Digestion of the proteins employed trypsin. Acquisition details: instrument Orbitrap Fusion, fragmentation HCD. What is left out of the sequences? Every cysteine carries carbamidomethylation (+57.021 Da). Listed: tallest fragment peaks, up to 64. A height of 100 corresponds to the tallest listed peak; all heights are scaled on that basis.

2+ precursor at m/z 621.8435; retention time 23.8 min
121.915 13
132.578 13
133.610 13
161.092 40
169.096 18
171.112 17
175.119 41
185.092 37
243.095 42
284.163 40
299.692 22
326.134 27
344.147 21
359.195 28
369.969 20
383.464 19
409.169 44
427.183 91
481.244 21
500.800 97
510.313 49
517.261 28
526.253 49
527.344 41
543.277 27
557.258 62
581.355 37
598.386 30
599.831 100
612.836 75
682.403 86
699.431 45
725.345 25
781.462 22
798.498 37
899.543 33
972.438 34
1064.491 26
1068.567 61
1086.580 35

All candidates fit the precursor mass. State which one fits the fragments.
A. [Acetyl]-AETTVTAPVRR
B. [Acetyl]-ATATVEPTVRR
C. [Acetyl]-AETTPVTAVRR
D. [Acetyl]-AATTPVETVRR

Option A. How many b and y ions does each candidate match? 11 for A, 2 for B, 7 for C and 3 for D.

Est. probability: 99%
Ions assigned:
169.10,AP internal
175.12,y1
243.10,b2
299.69,y5++
326.13,b3-H2O
344.15,b3
427.18,b4-H2O
500.80,y9++
510.31,y4-NH3
526.25,b5-H2O
527.34,y4
581.36,y5-NH3
598.39,y5
612.84,precursor-H2O++
682.40,y6-NH3
699.43,y6
781.46,y7-NH3
798.50,y7
899.54,y8
1068.57,b10